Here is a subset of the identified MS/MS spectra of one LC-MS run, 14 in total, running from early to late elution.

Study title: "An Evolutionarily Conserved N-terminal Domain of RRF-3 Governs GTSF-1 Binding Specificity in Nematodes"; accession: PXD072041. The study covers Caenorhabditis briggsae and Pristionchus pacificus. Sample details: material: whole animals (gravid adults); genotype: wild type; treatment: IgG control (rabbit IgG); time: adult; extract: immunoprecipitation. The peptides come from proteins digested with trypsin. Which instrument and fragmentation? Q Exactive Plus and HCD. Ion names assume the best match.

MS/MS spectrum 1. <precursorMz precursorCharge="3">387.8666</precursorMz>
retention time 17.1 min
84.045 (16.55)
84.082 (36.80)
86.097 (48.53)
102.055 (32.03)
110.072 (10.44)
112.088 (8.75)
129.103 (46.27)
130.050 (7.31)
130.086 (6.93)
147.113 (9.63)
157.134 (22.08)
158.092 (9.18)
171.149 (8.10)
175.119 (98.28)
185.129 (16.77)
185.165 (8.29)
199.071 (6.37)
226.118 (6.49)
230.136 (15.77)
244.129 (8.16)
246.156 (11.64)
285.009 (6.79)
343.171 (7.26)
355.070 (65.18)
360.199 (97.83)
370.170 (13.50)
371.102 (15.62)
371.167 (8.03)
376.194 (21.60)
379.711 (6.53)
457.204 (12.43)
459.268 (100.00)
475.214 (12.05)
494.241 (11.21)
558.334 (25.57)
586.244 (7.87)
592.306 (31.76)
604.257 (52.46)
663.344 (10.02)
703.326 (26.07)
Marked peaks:
  175.12 y(1) +R
  246.16 y(2) +A
  360.20 y(3) +N
  459.27 y(4) +V
  230.14 y(4)(2+)
  558.33 y(5) +V
  244.13 b(2) +KD
  475.21 b(5) +GSS
  604.26 b(6) +E
  703.33 b(7) +V
  494.24 b(10)(2+) +VNA
  158.09 y(1)-17
  343.17 y(3)-17
  226.12 b(2)-18
  370.17 b(4)-18
  457.20 b(5)-18
  586.24 b(6)-18
  84.05 Imm-E-18
  84.08 Imm-K-17
  102.06 Imm-E
  112.09 Imm-R-17
Putative peptide: KDGSSEVVNAR
Match probability: 0.99
Chemical formula: C46H80N16O19

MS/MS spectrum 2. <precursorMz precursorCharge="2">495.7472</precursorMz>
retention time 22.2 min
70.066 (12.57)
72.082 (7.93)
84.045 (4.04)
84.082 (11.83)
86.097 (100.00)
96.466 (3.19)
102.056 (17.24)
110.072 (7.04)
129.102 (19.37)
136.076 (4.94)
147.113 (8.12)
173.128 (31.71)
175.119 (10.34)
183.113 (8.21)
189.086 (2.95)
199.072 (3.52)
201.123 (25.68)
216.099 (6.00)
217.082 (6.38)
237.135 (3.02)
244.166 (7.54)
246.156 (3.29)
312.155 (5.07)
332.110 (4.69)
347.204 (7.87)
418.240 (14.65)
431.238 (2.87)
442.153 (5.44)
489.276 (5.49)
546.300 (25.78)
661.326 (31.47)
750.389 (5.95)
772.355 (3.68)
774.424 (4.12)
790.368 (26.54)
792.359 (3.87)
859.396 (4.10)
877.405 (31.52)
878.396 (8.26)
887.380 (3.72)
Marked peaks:
  175.12 y(1) +R
  246.16 y(2) +A
  347.20 y(3) +T
  418.24 y(4) +A
  489.28 y(5) +A
  546.30 y(6) +G
  661.33 y(7) +D
  790.37 y(8) +E
  877.41 y(9) +S
  201.12 b(2) +LS
  772.36 y(8)-18
  859.40 y(9)-18
  183.11 b(2)-18
  312.16 b(3)-18
  173.13 a(2)
  189.09 SE-28 internal
  199.07 SE-18 internal
  217.08 SE internal
  332.11 SED internal
  84.05 Imm-E-18
  86.10 Imm-L/I
  102.06 Imm-E
Putative peptide: LSEDGAATAR
Match probability: 0.99
Chemical formula: C39H67N13O17

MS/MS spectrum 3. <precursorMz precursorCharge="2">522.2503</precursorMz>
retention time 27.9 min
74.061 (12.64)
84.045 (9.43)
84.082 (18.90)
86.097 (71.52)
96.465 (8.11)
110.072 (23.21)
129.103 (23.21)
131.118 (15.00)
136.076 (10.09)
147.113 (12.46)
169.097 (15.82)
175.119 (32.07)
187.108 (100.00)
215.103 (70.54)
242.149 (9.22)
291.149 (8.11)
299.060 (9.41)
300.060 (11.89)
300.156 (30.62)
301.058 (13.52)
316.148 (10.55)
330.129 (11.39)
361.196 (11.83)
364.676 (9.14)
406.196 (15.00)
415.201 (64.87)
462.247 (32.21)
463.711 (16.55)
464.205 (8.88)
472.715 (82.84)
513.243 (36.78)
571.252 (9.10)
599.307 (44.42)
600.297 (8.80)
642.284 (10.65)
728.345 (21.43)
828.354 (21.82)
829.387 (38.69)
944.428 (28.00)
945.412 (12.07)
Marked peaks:
  175.12 y(1) +R
  361.20 y(2) +W
  462.25 y(3) +T
  599.31 y(4) +H
  300.16 y(4)(2+)
  728.35 y(5) +E
  364.68 y(5)(2+)
  829.39 y(6) +T
  415.20 y(6)(2+)
  944.43 y(7) +D
  472.72 y(7)(2+)
  215.10 b(2) +VD
  316.15 b(3) +T
  291.15 y(4)-18(2+)
  406.20 y(6)-18(2+)
  463.71 y(7)-18(2+)
  464.21 y(7)-17(2+)
  187.11 a(2)
  513.24 precursor-18(2+)
  74.06 Imm-T
  84.05 Imm-E-18
  110.07 Imm-H
Putative peptide: VDTEHTWR
Match probability: 0.99
Chemical formula: C45H66N14O15

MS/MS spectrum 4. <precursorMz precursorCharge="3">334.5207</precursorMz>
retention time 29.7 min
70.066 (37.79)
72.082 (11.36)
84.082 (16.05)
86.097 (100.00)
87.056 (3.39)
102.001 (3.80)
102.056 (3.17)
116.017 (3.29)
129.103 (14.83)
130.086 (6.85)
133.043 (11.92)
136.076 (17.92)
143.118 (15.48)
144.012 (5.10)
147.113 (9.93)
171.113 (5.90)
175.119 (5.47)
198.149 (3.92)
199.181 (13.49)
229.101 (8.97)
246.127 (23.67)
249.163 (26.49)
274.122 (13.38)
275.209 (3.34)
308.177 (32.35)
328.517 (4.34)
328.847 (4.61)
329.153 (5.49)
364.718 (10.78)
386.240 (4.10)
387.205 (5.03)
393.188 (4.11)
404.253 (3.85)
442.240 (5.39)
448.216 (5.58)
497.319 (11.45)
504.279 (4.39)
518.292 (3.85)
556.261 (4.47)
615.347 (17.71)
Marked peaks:
  147.11 y(1) +K
  275.21 y(2) +K
  404.25 y(3) +E
  518.29 y(4) +N
  615.35 y(5) +P
  308.18 y(5)(2+)
  364.72 y(6)(2+) +I
  274.12 b(2) +C(+57.02)I
  387.21 b(3) +I
  129.10 y(1)-18
  130.09 y(1)-17
  386.24 y(3)-18
  133.04 a(1)
  246.13 a(2)
  328.52 precursor-18(3+)
  328.85 precursor-17(3+)
  70.07 Imm-P
  84.08 Imm-K-17
  86.10 Imm-L/I
  87.06 Imm-N
  102.06 Imm-E
Putative peptide: C(+57.02)IIPNEKK
Match probability: 0.99
Chemical formula: C43H76N12O13S

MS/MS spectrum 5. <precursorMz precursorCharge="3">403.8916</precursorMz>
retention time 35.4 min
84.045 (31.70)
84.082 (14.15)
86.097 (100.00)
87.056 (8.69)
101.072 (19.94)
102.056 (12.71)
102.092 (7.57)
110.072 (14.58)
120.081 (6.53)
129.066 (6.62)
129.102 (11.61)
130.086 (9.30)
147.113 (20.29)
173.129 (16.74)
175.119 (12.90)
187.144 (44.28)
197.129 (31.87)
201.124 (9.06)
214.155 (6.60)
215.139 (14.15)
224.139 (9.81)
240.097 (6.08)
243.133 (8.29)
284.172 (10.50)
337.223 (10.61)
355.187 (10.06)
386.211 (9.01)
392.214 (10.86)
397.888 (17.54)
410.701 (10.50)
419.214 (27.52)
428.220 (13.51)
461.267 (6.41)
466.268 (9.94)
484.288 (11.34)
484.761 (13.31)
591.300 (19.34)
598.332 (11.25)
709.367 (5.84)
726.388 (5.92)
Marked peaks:
  147.11 y(1) +K
  284.17 y(2) +H
  484.29 y(4) +SL
  598.33 y(5) +N
  428.22 y(7)(2+) +EQ
  484.76 y(8)(2+) +I
  129.10 y(1)-18
  130.09 y(1)-17
  709.37 y(6)-17
  355.19 y(6)-17(2+)
  419.21 y(7)-18(2+)
  224.14 b(2)-18
  337.22 b(3)-18
  466.27 b(4)-18
  101.07 a(1)
  214.16 a(2)
  397.89 precursor-18(3+)
  173.13 SL-28 internal
  201.12 SL internal
  215.14 IE-28 internal
  243.13 IE internal
  84.05 Imm-E-18
  84.08 Imm-K-17
  86.10 Imm-L/I
  87.06 Imm-N
  102.06 Imm-E
  110.07 Imm-H
Putative peptide: QLIEQNSLHK
Match probability: 0.99
Chemical formula: C52H88N16O17

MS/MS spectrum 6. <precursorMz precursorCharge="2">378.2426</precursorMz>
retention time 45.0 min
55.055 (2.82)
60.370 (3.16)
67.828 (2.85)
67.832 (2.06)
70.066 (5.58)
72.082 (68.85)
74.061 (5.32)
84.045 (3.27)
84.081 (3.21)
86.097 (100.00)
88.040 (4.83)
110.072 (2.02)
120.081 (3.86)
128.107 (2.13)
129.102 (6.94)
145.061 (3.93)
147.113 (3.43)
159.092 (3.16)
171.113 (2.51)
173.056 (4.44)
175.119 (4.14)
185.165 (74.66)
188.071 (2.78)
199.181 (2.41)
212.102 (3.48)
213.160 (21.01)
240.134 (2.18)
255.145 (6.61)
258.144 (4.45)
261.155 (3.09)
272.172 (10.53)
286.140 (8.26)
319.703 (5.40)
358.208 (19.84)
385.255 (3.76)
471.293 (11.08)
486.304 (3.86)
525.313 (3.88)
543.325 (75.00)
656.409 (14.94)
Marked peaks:
  175.12 y(1) +R
  272.17 y(2) +P
  385.26 y(3) +I
  486.30 y(4) +T
  543.33 y(5) +G
  656.41 y(6) +L
  213.16 b(2) +VL
  255.15 y(2)-17
  525.31 y(5)-18
  319.70 y(6)-18(2+)
  185.17 a(2)
  171.11 LG internal
  70.07 Imm-P
  72.08 Imm-V
  74.06 Imm-T
  86.10 Imm-L/I
Putative peptide: VLGTIPR
Match probability: 0.99
Chemical formula: C34H62N10O9

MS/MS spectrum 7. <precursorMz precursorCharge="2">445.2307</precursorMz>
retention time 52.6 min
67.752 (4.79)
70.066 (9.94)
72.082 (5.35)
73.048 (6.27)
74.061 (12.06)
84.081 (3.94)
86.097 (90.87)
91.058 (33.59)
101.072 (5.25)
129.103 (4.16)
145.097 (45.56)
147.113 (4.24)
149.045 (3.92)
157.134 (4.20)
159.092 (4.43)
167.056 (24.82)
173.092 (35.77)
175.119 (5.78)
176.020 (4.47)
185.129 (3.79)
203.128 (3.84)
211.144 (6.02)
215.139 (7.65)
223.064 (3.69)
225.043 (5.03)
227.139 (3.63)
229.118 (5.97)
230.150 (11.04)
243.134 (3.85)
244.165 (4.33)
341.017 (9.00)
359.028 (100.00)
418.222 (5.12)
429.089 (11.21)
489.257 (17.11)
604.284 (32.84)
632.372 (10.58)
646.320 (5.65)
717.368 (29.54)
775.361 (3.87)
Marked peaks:
  175.12 y(1) +R
  418.22 y(3) +WG
  489.26 y(4) +A
  604.28 y(5) +D
  717.37 y(6) +I
  173.09 b(2) +TA
  74.06 a(1)
  145.10 a(2)
  157.13 AI-28 internal
  185.13 AI internal
  229.12 ID internal
  86.10 Imm-L/I
  159.09 Imm-W
Putative peptide: TAIDAWGR
Match probability: 0.99
Chemical formula: C39H60N12O12

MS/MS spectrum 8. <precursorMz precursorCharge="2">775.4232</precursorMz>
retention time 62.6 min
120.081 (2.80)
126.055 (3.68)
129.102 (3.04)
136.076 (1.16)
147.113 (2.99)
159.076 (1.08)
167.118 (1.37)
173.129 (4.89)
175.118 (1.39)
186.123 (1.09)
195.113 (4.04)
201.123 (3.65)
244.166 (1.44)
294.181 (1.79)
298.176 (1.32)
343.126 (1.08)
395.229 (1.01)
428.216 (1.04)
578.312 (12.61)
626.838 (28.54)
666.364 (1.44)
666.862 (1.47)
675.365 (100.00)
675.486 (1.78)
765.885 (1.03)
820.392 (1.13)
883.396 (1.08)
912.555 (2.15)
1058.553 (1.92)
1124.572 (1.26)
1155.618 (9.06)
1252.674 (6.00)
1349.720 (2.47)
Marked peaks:
  147.11 y(1) +K
  294.18 y(2) +F
  1155.62 y(11)
  578.31 y(11)(2+)
  1252.67 y(12) +P
  626.84 y(12)(2+)
  1349.72 y(13) +P
  675.37 y(13)(2+)
  201.12 b(2) +SI
  298.18 b(3) +P
  395.23 b(4) +P
  129.10 y(1)-18
  666.36 y(13)-18(2+)
  173.13 a(2)
  167.12 PP-28 internal
  195.11 PP internal
  120.08 Imm-F
  666.86 y(13)-18(2+) iso1
Putative peptide: SIPPPGPAHLTTSFK
Match probability: 0.90
Chemical formula: C72H112N18O20

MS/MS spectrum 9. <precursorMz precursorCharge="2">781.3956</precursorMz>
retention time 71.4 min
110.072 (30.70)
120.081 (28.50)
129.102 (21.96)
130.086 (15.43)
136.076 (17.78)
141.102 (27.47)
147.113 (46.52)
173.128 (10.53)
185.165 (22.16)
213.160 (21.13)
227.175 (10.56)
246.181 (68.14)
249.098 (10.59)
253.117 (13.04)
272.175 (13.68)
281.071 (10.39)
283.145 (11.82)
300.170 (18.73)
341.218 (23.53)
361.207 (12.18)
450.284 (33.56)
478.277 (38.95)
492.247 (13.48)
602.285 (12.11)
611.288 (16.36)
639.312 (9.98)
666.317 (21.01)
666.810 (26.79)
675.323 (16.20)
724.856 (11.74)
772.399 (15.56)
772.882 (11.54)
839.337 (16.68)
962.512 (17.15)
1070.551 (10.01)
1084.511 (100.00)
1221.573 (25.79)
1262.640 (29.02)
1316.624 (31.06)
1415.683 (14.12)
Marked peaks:
  147.11 y(1) +K
  246.18 y(2) +V
  361.21 y(3) +D
  492.25 y(4) +M
  639.31 y(5) +F
  1084.51 y(9)
  1221.57 y(10) +H
  611.29 y(10)(2+)
  675.32 y(11)(2+) +Q
  724.86 y(12)(2+) +V
  213.16 b(2) +LV
  341.22 b(3) +Q
  478.28 b(4) +H
  1070.55 b(9)
  1316.62 b(11) +MD
  1415.68 b(12) +V
  129.10 y(1)-18
  130.09 y(1)-17
  602.29 y(10)-18(2+)
  666.32 y(11)-18(2+)
  666.81 y(11)-17(2+)
  185.17 a(2)
  450.28 a(4)
  772.40 precursor-18(2+)
  772.88 precursor-17(2+)
  110.07 Imm-H
  120.08 Imm-F
Putative peptide: LVQHPNSFFMDVK
Match probability: 0.99
Chemical formula: C72H108N18O19S

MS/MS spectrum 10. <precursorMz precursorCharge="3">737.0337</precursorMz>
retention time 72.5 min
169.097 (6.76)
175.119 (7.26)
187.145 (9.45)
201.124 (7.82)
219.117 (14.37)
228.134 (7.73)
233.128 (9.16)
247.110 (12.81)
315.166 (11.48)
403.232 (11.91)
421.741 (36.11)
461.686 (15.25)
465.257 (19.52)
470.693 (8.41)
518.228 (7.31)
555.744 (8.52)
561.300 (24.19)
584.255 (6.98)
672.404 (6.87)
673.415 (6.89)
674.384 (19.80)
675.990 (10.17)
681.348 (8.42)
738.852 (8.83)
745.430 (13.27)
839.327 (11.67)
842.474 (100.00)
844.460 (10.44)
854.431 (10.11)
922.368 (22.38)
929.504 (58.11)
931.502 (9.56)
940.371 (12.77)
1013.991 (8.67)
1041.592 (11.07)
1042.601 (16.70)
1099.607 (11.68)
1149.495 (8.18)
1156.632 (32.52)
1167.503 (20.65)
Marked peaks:
  403.23 y(4)
  561.30 y(6) +SA
  674.38 y(7) +L
  842.47 y(9) +PA
  421.74 y(9)(2+)
  929.50 y(10) +S
  465.26 y(10)(2+)
  1042.60 y(11) +I
  1099.61 y(12) +G
  1156.63 y(13) +G
  247.11 b(2) +M(+15.99)V
  839.33 b(8)
  940.37 b(9) +T
  1167.50 b(12) +IGG
  201.12 y(2)-17
  922.37 b(9)-18
  1149.50 b(12)-18
  219.12 a(2)
  169.10 PA internal
  228.13 IGG internal
  315.17 GGIS internal
Putative peptide: M(+15.99)VTEM(+15.99)GSATIGGISPALSANAAK
Match probability: 0.99
Chemical formula: C91H157N25O34S2

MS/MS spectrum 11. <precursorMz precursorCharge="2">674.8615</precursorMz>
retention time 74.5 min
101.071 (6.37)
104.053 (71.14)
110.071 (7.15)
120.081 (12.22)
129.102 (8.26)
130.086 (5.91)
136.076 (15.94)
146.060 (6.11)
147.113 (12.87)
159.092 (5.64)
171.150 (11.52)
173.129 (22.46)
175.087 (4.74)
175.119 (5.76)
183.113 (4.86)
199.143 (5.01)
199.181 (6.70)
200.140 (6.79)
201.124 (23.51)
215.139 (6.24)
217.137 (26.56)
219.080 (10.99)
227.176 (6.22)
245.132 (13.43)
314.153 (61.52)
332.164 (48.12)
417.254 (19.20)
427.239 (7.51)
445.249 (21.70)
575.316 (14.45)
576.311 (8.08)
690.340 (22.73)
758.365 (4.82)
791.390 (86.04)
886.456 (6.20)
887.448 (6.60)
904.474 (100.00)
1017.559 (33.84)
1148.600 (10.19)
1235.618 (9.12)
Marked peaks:
  147.11 y(1) +K
  575.32 y(5)
  690.34 y(6) +D
  791.39 y(7) +T
  904.47 y(8) +L
  1017.56 y(9) +I
  1148.60 y(10) +M
  201.12 b(2) +LS
  332.16 b(3) +M
  445.25 b(4) +I
  129.10 y(1)-18
  130.09 y(1)-17
  886.46 y(8)-18
  887.45 y(8)-17
  183.11 b(2)-18
  314.15 b(3)-18
  427.24 b(4)-18
  173.13 a(2)
  417.25 a(4)
  199.18 IL-28 internal
  215.14 LT internal
  217.14 MI-28 internal
  219.08 SM internal
  227.18 IL internal
  245.13 MI internal
  104.05 Imm-M
Putative peptide: LSMILTDSNNIK
Match probability: 0.99
Chemical formula: C57H101N15O20S

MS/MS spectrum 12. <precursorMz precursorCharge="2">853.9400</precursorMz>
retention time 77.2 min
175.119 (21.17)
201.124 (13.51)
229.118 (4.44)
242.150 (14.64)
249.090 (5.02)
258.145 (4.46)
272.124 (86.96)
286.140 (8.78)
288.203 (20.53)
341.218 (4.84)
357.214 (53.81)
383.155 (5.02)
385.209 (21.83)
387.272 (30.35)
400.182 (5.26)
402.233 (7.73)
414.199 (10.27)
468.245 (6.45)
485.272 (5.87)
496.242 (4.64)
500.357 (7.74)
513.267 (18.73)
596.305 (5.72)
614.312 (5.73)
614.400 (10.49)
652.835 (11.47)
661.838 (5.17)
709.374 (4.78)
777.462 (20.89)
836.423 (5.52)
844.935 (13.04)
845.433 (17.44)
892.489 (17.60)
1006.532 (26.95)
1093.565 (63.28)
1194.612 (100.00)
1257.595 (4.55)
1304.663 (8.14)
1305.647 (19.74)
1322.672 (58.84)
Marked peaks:
  175.12 y(1) +R
  288.20 y(2) +L
  387.27 y(3) +V
  500.36 y(4) +I
  614.40 y(5) +N
  777.46 y(6) +Y
  892.49 y(7) +D
  1006.53 y(8) +N
  1093.57 y(9) +S
  1194.61 y(10) +T
  1322.67 y(11) +Q
  661.84 y(11)(2+)
  272.12 b(3) +VGD
  385.21 b(4) +I
  513.27 b(5) +Q
  614.31 b(6) +T
  1304.66 y(11)-18
  1305.65 y(11)-17
  652.84 y(11)-18(2+)
  709.37 y(12)-18(2+)
  496.24 b(5)-17
  596.31 b(6)-18
  357.21 a(4)
  485.27 a(5)
  844.94 precursor-18(2+)
  845.43 precursor-17(2+)
  201.12 DI-28 internal
  229.12 DI internal
  242.15 IQ internal
  286.14 GDI internal
  414.20 GDIQ internal
Putative peptide: VGDIQTSNDYNIVLR
Match probability: 0.99
Chemical formula: C73H119N21O26

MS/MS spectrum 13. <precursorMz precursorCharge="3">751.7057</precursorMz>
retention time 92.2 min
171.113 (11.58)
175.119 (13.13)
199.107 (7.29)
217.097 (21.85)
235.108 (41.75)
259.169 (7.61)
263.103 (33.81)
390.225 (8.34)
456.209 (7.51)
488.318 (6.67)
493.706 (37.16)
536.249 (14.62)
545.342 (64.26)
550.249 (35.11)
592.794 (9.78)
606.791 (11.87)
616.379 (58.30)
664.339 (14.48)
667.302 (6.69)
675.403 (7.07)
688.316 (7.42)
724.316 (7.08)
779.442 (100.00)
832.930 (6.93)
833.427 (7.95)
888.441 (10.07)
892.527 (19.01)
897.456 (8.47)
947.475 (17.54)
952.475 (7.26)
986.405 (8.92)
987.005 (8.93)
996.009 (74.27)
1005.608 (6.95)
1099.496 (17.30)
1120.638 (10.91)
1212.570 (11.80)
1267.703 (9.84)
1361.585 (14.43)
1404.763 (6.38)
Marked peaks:
  175.12 y(1) +R
  488.32 y(4) +SIL
  545.34 y(5) +G
  616.38 y(6) +A
  779.44 y(7) +Y
  390.23 y(7)(2+)
  892.53 y(8) +I
  1005.61 y(9) +L
  1120.64 y(10) +D
  1267.70 y(11) +F
  1404.76 y(12) +H
  832.93 y(14)(2+) +EM
  947.48 y(16)(2+) +TQ
  996.01 y(17)(2+) +P
  664.34 y(17)(3+)
  263.10 b(2) +FD
  986.41 b(8)
  493.71 b(8)(2+)
  1361.59 b(11) +FDL
  888.44 y(15)-17(2+)
  987.01 y(17)-18(2+)
  235.11 a(2)
  171.11 PT-28 internal
  199.11 PT internal
  456.21 PTQE internal
  833.43 y(14)(2+) iso1
Putative peptide: FDPTQEMHFDLIYAGSILR
Match probability: 0.99
Chemical formula: C103H153N25O30S

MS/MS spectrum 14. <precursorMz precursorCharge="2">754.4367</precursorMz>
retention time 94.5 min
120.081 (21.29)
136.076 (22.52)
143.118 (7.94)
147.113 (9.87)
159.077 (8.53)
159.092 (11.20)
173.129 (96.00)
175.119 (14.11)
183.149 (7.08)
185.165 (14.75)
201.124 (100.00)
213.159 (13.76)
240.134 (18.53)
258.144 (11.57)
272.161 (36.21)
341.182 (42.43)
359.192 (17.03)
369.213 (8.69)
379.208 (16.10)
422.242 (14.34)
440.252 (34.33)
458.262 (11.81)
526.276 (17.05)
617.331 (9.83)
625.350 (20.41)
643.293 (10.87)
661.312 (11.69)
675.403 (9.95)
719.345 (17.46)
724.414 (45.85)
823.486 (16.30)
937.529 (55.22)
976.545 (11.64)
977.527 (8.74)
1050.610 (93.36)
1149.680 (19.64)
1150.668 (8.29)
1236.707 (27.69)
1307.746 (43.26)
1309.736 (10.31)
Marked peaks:
  175.12 y(1) +R
  379.21 y(3) +GF
  526.28 y(4) +F
  625.35 y(5) +V
  724.41 y(6) +V
  823.49 y(7) +V
  937.53 y(8) +N
  1050.61 y(9) +I
  1149.68 y(10) +V
  1236.71 y(11) +S
  1307.75 y(12) +A
  201.12 b(2) +TV
  272.16 b(3) +A
  359.19 b(4) +S
  458.26 b(5) +V
  341.18 b(4)-18
  440.25 b(5)-18
  173.13 a(2)
  159.08 AS internal
  185.17 VI-28 internal
  213.16 VI internal
  240.13 VAS-18 internal
  258.14 VAS internal
  120.08 Imm-F
Putative peptide: TVASVINVVVFGFR
Match probability: 0.99
Chemical formula: C71H114N18O18